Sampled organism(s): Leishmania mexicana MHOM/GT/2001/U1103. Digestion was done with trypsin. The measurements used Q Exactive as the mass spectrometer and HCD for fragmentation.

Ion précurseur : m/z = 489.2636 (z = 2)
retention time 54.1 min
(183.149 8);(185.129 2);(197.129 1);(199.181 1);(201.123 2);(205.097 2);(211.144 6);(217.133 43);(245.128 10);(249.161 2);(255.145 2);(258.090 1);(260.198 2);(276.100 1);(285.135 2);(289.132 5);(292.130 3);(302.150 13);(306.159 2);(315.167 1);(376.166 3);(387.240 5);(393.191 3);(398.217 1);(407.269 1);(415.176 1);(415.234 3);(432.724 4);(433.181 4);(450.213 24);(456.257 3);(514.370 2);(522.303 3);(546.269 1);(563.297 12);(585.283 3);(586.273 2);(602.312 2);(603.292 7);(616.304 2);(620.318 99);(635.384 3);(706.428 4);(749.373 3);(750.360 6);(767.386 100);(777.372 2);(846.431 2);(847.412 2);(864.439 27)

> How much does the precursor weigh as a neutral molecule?
976.513 Da, the result of (m/z minus 1.00728) times 2.

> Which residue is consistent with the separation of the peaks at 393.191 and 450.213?
Subtraction gives 57.022, which matches the residue mass of glycine (G) (57.021).

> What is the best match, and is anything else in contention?
IPFGLGSMR 0.99

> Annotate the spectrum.
767.386 y7, 620.318 y6, 217.133 internal PF-CO, 864.439 y8, 450.213 y4, 302.150 y6-NH3 2+, 563.297 y5, 245.128 internal PF, 183.149 a2, 603.292 y6-NH3, 211.144 b2, 750.360 y7-NH3, 289.132 y2-NH3, 387.240 a4, 433.181 y4-NH3, 432.724 y8 2+, 376.166 y3-NH3, 393.191 y3, 749.373 y7-H2O, 415.234 b4, 846.431 y8-H2O, 847.412 y8-NH3, 205.097 internal FG, 306.159 y2, 602.312 y6-H2O, 546.269 y5-NH3, 276.100 internal GSM, 315.167 internal GLGS, 258.090 internal GSM-H2O

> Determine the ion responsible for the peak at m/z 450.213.
m/z 450.213, ion y4, the last 4 residues (GSMR), charge 1+.

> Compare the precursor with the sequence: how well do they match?
Calculation gives m/z 489.2655, hence an error of -3.9 ppm.

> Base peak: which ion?
m/z 767.386 is due to y7, that is, the last 7 residues (FGLGSMR), charge 1+.

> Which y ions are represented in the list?
y2, y3, y4, y5, y6, y7 and y8.